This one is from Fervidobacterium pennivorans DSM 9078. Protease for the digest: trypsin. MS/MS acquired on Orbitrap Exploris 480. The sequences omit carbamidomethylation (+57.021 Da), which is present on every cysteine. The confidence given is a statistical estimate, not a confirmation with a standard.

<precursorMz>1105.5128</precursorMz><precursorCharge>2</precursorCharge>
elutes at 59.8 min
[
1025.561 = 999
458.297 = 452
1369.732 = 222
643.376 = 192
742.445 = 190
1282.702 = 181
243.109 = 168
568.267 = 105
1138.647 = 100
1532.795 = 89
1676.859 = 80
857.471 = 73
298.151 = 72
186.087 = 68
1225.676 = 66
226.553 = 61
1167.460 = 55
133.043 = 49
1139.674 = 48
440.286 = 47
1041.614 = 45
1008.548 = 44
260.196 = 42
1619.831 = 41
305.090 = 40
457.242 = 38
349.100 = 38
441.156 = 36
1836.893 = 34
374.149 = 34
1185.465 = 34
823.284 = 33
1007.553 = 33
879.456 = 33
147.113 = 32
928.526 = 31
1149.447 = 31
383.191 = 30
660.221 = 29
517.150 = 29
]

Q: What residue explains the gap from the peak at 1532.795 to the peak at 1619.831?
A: Between the peaks lies a gap of 87.036, matching serine (S), for which the residue mass is 87.032.

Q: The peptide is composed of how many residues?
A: Residues: 22.

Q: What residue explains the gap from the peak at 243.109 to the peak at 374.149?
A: Observed difference: 131.040. Matching residue: methionine (M). Residue mass: 131.040.

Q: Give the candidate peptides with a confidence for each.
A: GQGMCGSYSGSIPADVGQPTIK
Confidence in the match: 99%

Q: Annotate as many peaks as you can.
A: 1025.56 y10; 458.30 y4; 1369.73 y14; 643.38 y6; 742.45 y7; 1282.70 y13; 243.11 b3; 1138.65 y11; 1532.80 y15; 1676.86 y17; 857.47 y8; 186.09 b2; 1225.68 y12; 1167.46 b12-18; 133.04 Imm-C(cam); 440.29 y4-18; 260.20 y2; 1619.83 y16; 305.09 CGS internal; 349.10 GMC internal; 1836.89 y18; 374.15 b4; 1185.47 b12; 823.28 b8-18; 1007.55 y10-18; 147.11 y1; 383.19 PADV internal; 660.22 b7-18; 517.15 b5-17

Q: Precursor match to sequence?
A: The error is -1.5 ppm, given a calculated m/z of 1105.5145.

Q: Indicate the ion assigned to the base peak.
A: m/z 1025.561: y10, the last 10 residues (PADVGQPTIK), charge 1+.

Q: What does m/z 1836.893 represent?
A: The ion y18 gives the peak at m/z 1836.893; it corresponds to the last 18 residues (CGSYSGSIPADVGQPTIK), charge 1+.

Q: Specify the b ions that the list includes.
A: b2, b3, b4 and b12.